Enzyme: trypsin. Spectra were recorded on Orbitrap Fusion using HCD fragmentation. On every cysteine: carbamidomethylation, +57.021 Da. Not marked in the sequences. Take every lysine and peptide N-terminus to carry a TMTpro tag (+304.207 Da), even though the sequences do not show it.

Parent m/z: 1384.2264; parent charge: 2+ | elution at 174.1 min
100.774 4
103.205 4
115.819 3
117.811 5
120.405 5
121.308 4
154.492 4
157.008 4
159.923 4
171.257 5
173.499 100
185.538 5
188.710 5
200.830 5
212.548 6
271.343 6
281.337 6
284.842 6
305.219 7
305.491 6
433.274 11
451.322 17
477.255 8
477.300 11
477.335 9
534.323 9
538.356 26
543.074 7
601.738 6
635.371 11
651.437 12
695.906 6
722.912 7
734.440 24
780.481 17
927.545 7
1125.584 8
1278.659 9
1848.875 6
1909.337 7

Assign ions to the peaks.
451.322: y1 +K
538.356: y2 +S
651.437: y3 +I
780.481: y4 +E
927.545: y5 +F
433.274: b1 +Q
534.323: b2 +T
635.371: b3 +T
734.440: b4 +V
1278.659: b9

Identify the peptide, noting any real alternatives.
1) QTTVSNSQQAYQEAFEISK, probability 0.99

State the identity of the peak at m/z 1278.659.
m/z 1278.659 is identified as b9, representing the first 9 residues (QTTVSNSQQ), charge 1+.